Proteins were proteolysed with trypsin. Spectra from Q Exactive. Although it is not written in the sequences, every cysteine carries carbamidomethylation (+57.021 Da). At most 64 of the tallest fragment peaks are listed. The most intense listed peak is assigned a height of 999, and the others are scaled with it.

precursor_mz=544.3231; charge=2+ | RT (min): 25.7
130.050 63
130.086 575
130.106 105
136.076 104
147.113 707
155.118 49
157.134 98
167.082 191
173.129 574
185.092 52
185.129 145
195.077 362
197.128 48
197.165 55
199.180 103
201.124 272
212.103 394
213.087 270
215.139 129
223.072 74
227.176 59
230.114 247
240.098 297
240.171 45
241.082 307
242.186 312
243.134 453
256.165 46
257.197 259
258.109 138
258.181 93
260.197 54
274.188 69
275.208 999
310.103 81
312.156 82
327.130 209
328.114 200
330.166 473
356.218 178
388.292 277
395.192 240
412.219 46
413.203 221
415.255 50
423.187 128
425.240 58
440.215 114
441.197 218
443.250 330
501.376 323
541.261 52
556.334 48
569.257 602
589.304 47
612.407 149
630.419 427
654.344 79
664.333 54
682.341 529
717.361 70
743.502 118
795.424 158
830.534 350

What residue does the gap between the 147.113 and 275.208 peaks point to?
It works out to 128.095, which fits lysine (K) (residue mass 128.095).

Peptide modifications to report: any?
No, nothing to report.

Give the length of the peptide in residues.
The peptide has 9 residues.

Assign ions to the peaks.
mz,ion
147.113,y(1)
275.208,y(2)
388.292,y(3)
501.376,y(4)
630.419,y(5)
743.502,y(6)
830.534,y(7)
258.109,b(2)
130.086,y(1)-NH3
257.197,y(2)-H2O
258.181,y(2)-NH3
612.407,y(5)-H2O
240.098,b(2)-H2O
241.082,b(2)-NH3
327.130,b(3)-H2O
328.114,b(3)-NH3
440.215,b(4)-H2O
441.197,b(4)-NH3
569.257,b(5)-H2O
682.341,b(6)-H2O
795.424,b(7)-H2O
230.114,a(2)
173.129,internal SL-CO
199.180,internal LI-CO
201.124,internal SL
215.139,internal LE-CO
227.176,internal LI
242.186,internal IK
243.134,internal LE
312.156,internal ESL-H2O
330.166,internal ESL
356.218,internal LEL
443.250,internal SLEL

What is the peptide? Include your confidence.
QESLELIKK - 0.99

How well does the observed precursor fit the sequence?
The calculated value is m/z 544.3215, and the resulting error is +2.9 ppm.